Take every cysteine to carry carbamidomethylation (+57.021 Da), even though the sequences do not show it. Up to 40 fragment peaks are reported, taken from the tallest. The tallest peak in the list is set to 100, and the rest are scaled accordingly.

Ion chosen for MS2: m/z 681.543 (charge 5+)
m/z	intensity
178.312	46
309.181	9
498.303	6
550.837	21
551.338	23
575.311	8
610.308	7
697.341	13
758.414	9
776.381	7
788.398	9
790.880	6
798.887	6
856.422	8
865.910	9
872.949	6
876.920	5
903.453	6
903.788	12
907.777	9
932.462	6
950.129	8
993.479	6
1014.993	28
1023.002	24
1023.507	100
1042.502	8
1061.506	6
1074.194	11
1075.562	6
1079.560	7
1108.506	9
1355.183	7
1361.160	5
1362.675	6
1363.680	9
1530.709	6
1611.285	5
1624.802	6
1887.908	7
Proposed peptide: APHWTSAPLTEASAHSHPPEIKDQGGAGEGLVR
Certainty: 60%
Next best: something unlisted - 40%
Identified fragments:
  610.308 c5
  697.341 c6
  758.414 y8
  788.398 c22 3+
  903.453 z27 3+
  903.788 z27 3+ isotope
  932.462 z28 3+
  950.129 c28 3+
  1042.502 z11
  1061.506 c20 2+
  1079.560 c10
  1362.675 y27 2+

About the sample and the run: Sample source (organism): Homo sapiens. Conditions of this sample: material: frontal cortex; clinical group: Alzheimer disease; extract: sarkosyl-insoluble Tau fraction. For digestion, trypsin was used. These are EThcD spectra acquired on Orbitrap Fusion Lumos.